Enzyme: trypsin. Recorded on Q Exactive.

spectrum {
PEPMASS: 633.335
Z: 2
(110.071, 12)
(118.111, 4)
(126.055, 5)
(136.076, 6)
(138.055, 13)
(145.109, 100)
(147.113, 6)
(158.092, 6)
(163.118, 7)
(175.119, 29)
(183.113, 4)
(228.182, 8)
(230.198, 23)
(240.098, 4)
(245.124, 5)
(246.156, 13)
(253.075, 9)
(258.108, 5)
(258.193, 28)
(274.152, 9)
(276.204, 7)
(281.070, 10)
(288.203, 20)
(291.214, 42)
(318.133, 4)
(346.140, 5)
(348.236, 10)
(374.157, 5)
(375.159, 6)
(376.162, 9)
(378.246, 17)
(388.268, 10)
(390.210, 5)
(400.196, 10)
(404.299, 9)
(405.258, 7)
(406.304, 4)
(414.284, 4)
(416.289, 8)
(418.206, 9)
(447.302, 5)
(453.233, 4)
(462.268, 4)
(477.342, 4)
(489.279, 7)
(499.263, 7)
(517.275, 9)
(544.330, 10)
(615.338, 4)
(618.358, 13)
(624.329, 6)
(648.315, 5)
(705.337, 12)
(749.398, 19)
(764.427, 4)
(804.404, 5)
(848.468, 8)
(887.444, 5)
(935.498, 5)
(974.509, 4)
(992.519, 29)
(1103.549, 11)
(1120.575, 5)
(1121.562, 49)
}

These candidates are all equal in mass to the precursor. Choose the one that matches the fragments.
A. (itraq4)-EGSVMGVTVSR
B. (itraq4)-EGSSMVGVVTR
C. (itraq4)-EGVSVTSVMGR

(itraq4)-EGSVMGVTVSR, option A. Matches among the b and y ions: 13 for A, 6 for B and 6 for C.

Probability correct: 0.99
Annotation:
m/z 175.12: y1
m/z 462.27: y4
m/z 618.36: y6
m/z 749.40: y7
m/z 848.47: y8
m/z 935.50: y9
m/z 992.52: y10
m/z 274.15: b1
m/z 418.21: b3
m/z 517.28: b4
m/z 648.32: b5
m/z 705.34: b6
m/z 804.40: b7
m/z 158.09: y1-NH3
m/z 245.12: y2-NH3
m/z 974.51: y10-H2O
m/z 400.20: b3-H2O
m/z 499.26: b4-H2O
m/z 887.44: b8-H2O
m/z 246.16: a1
m/z 390.21: a3
m/z 489.28: a4
m/z 624.33: precursor-H2O^2
m/z 145.11: intact tag